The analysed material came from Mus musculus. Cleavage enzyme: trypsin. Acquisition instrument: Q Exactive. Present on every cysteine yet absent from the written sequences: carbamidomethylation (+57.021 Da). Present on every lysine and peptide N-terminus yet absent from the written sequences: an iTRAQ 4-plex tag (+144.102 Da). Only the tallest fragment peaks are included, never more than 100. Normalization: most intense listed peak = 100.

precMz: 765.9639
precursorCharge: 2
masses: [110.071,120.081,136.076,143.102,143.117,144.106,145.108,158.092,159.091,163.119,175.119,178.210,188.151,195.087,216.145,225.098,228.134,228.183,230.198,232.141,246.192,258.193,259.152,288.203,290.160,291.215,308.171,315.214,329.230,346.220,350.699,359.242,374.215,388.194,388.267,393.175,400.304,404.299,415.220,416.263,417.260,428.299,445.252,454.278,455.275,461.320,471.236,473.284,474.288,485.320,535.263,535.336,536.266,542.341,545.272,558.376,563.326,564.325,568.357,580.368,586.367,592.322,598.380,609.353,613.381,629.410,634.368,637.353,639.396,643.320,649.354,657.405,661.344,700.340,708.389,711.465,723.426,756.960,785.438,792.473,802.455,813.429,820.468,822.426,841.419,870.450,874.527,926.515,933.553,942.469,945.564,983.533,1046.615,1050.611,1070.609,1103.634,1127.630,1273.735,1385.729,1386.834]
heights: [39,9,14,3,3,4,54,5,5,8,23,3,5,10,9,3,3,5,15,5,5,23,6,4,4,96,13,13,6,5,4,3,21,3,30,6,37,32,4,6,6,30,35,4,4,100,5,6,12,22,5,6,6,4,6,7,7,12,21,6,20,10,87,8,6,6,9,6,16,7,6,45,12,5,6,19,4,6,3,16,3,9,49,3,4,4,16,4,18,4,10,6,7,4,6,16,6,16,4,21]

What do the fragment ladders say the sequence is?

The uncharged mass of the precursor at m/z 765.9639 (2+) is 1529.913 Da.

We read the y series from the C-terminus, starting from water plus a proton (19.018):
y1 291.215: +272.197 = K(+144.10)
y2 404.299: +113.084 = L/I
y3 461.320: +57.021 = G
y4 598.380: +137.060 = H
y5 711.465: +113.085 = L/I
y6 874.527: +163.062 = Y
y7 945.564: +71.037 = A
y8 1046.615: +101.051 = T
y9 1103.634: +57.019 = G
y11 1273.735: +170.101 = a gap, perhaps A + V, or G + L/I
Last y -> MH+ (whole peptide): 257.19 = L/I with the terminal +144.10

Stepping through the b ions from the N-terminus, beginning from a proton (1.007):
b1 258.193: +257.186 = L/I with the terminal +144.10
b2 315.214: +57.021 = G
b3 428.299: +113.085 = L/I
b4 485.320: +57.021 = G
b5 586.367: +101.047 = T
b6 657.405: +71.038 = A
b7 820.468: +163.063 = Y
b8 933.553: +113.085 = L/I
b9 1070.609: +137.056 = H
b10 1127.630: +57.021 = G
Whole peptide (MH+, less water) minus the last b ion: 385.28 = a gap, perhaps K(+144.10) + L/I

Peptide matched to the spectrum: LGLGTAYIHGIK, computed mass 1529.917 Da. The mass differences alone cannot distinguish L from I.

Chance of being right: 0.99
Fragment ions:
291.22  y1
404.30  y2
461.32  y3
598.38  y4
711.47  y5
874.53  y6
945.56  y7
473.28  y7^2
1046.62  y8
1103.63  y9
1273.74  y11
258.19  b1
315.21  b2
428.30  b3
485.32  b4
586.37  b5
657.41  b6
820.47  b7
933.55  b8
1070.61  b9
1127.63  b10
564.33  b10^2
580.37  y4-H2O
568.36  b5-H2O
639.40  b6-H2O
802.46  b7-H2O
230.20  a1
400.30  a3
558.38  a5
629.41  a6
792.47  a7
756.96  precursor-H2O^2
195.09  internal HG
228.13  internal GLG
308.17  internal IHG
393.18  internal GTAY
471.24  internal YIHG
110.07  imm H
136.08  imm Y
145.11  intact tag